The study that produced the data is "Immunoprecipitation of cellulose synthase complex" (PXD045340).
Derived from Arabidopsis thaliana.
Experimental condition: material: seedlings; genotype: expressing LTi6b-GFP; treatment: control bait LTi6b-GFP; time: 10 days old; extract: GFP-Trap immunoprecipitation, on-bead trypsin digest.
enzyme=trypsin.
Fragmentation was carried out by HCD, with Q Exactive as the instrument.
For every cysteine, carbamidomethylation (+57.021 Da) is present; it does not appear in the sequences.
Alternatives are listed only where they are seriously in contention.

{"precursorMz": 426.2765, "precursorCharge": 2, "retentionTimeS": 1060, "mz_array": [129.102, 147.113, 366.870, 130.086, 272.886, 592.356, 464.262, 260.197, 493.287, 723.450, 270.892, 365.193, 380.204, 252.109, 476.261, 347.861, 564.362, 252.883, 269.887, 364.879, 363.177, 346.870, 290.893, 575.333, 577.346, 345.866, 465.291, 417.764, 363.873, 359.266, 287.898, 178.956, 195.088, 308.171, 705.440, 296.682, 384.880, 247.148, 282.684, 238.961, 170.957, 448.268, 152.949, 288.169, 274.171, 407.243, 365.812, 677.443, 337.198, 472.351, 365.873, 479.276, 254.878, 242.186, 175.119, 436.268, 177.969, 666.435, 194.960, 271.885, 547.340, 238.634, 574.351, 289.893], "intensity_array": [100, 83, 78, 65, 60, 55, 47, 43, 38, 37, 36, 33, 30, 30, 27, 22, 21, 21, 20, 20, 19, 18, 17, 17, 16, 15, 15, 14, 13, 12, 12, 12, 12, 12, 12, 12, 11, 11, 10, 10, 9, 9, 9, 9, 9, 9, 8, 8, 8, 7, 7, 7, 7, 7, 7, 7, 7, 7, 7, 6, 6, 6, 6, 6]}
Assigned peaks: 147.113 (y1), 260.197 (y2), 359.266 (y3), 472.351 (y4), 666.435 (y6), 723.450 (y7), 380.204 (b4), 493.287 (b5), 247.148 (b5++), 592.356 (b6), 296.682 (b6++), 705.440 (b7), 129.102 (y1-H2O), 130.086 (y1-NH3), 242.186 (y2-H2O), 363.177 (b4-NH3), 476.261 (b5-NH3), 238.634 (b5-NH3++), 574.351 (b6-H2O), 575.333 (b6-NH3), 288.169 (b6-NH3++), 465.291 (a5), 564.362 (a6), 677.443 (a7), 417.764 (prec-NH3++), 252.109 (int(GGH)), 308.171 (int(GHI)), 365.193 (int(GGHI)), 407.243 (int(GHIV))
First choice: KGGHIVIK (99%)
PTMs: none
Formula: C39H70N12O9
Precursor neutral mass: 850.538 Da